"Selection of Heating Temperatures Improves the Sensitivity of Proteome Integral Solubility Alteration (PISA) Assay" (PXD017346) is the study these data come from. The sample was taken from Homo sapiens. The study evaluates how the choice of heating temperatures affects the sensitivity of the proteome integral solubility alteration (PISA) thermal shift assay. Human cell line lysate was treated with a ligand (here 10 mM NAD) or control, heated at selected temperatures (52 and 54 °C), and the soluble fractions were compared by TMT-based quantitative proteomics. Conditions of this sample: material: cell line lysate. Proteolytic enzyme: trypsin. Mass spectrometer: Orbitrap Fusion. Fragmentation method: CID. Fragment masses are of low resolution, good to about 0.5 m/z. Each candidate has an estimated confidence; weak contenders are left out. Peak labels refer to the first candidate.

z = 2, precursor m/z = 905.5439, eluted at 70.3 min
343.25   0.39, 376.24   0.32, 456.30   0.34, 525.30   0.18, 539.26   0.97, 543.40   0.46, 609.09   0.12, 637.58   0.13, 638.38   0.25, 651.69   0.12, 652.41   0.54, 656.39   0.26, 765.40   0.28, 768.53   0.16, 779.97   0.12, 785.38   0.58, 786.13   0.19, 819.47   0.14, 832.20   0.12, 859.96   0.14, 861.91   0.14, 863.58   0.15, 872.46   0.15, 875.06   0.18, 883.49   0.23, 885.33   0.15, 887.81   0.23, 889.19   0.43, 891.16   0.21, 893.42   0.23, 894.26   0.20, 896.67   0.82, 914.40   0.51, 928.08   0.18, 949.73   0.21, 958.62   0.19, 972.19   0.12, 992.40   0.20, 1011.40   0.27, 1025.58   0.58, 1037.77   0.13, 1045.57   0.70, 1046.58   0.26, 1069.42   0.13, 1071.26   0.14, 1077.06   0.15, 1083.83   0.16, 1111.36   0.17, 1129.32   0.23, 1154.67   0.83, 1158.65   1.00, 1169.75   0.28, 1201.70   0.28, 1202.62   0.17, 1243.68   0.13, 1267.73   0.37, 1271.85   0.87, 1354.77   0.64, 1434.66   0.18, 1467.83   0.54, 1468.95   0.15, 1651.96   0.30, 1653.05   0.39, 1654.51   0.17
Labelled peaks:
- y1, 376.24
- y2, 539.26
- y3, 652.41
- y4, 765.40
- y6, 1025.58
- y7, 1154.67
- y8, 1267.73
- y9, 1354.77
- y10, 1467.83
- b1, 343.25
- b2, 456.30
- b3, 543.40
- b4, 656.39
- b5, 785.38
- b6, 914.40
- b7, 1045.57
- b8, 1158.65
- b9, 1271.85
- b10, 1434.66
- b3-H2O, 525.30
- b4-H2O, 638.38
- b7 iso1, 1046.58
- y10 iso1, 1468.95
Candidates, best first: {"(tmt)-LLSIEEMLIYK(tmt)": "firm, 99%"}
PTMs: a TMT 6/10/11-plex tag on the N-terminus and a TMT 6/10/11-plex tag on K11
Chemical formula: C79[13C]8H146N14[15N]2O22S
Monoisotopic mass: 1809.0727 Da
Error: +0.3 ppm
Intensity explained: 57%
Precursor neutral mass: 1809.073 Da